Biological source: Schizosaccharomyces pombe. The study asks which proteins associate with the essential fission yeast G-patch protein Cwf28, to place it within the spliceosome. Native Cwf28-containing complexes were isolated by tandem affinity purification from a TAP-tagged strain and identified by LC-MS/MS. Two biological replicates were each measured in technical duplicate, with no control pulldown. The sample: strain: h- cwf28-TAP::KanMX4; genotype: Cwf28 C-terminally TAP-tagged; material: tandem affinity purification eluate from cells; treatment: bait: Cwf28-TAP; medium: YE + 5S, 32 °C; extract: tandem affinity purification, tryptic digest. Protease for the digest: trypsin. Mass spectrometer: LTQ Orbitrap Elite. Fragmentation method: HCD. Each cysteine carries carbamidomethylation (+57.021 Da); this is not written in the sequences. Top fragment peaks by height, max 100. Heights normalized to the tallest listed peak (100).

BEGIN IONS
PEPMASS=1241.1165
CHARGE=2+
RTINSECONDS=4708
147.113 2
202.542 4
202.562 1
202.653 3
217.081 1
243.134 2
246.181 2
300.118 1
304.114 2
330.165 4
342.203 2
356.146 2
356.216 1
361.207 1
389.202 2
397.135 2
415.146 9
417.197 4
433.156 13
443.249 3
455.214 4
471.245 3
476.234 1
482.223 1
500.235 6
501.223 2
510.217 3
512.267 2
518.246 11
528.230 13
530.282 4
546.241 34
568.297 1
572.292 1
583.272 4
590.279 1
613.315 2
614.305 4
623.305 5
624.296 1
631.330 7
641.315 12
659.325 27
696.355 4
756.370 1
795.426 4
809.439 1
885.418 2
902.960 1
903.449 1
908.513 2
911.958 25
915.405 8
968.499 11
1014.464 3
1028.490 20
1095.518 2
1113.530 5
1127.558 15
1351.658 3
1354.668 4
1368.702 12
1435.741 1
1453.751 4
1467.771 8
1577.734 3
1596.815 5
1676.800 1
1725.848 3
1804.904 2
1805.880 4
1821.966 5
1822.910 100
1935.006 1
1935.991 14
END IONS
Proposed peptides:
  ESTDILPEEVQLVLN[Ammonia-loss]DLNDDVK: favoured
Assignments:
1822.91: y16
546.24: b5
659.33: b6
911.96: y16++
1028.49: y9
1127.56: y10
1935.99: y17
528.23: b5-H2O
433.16: b4
641.32: b6-H2O
1368.70: y12
968.50: y17++
518.25: a5
415.15: b4-H2O
915.41: y8
1467.77: y13
631.33: a6
1596.82: y14
1113.53: b10
455.21: internal-PEEV
417.20: internal-STDI
330.17: internal-TDI
1453.75: b13
583.27: internal-PEEVQ
1805.88: y16-NH3
1354.67: b12
696.36: internal-PEEVQL
1014.46: b9
1725.85: y15
443.25: internal-TDIL
1804.90: y16-H2O
304.11: internal-STD
356.15: internal-PEE
885.42: b8
246.18: y2
147.11: y1
1095.52: b10-H2O
342.20: internal-DIL
903.45: y16-NH3++
476.23: y4
361.21: y3
756.37: b7
300.12: b3-H2O
1435.74: b13-H2O
902.96: y16-H2O++
590.28: y5
217.08: b2